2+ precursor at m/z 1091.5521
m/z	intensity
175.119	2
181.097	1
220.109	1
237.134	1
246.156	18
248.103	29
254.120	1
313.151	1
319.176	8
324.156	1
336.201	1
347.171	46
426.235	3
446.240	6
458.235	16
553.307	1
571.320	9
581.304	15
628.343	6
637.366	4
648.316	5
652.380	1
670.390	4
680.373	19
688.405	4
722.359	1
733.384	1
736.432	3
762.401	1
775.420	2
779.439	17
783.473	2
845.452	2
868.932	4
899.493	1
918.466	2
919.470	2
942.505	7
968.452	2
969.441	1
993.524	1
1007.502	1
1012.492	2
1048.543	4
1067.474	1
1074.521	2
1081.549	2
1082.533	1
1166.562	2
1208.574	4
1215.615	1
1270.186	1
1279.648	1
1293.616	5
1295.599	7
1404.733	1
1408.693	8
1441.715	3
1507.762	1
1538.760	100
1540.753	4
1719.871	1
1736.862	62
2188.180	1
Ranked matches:
1. [Carbamyl]-GFVVPTPPEC[Carbamidomethyl]NSAIVLPDAR [probable, 90%]
Mods: carbamylation on the N-terminus and carbamidomethylation on C10; Precursor mass error: +0.4 ppm; Matched intensity: 67%; Species: Nematostella vectensis; Order not fixed by the main ion series: G1-F2, P5-T6, P8-E9, C10-A13, P17-D18
Identified fragments:
175.119	2	y1
181.097	1	?
220.109	1	a2
237.134	1	?
246.156	18	y2
248.103	29	b2
254.120	1	?
313.151	1	?
319.176	8	a3
324.156	1	internal-PPE
336.201	1	?
347.171	46	b3
426.235	3	?
446.240	6	b4
458.235	16	y4
553.307	1	y5-H2O
571.320	9	y5
581.304	15	?
628.343	6	?
637.366	4	?
648.316	5	?
652.380	1	y6-H2O
670.390	4	y6
680.373	19	?
688.405	4	?
722.359	1	?
733.384	1	?
736.432	3	?
762.401	1	?
775.420	2	?
779.439	17	?
783.473	2	y7
845.452	2	?
868.932	4	y16 2+
899.493	1	?
918.466	2	y17 2+
919.470	2	?
942.505	7	?
968.452	2	?
969.441	1	?
993.524	1	?
1007.502	1	?
1012.492	2	?
1048.543	4	?
1067.474	1	?
1074.521	2	?
1081.549	2	?
1082.533	1	?
1166.562	2	?
1208.574	4	?
1215.615	1	y11
1270.186	1	?
1279.648	1	?
1293.616	5	?
1295.599	7	?
1404.733	1	?
1408.693	8	?
1441.715	3	y13
1507.762	1	?
1538.760	100	y14
1540.753	4	?
1719.871	1	?
1736.862	62	y16
2188.180	1	?

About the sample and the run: This one is from Nematostella vectensis. The digestion used trypsin. The experiment used Q Exactive as its mass spectrometer. These are deconvoluted peaks, so an ion of higher charge, the precursor included, can appear at its 1+ m/z.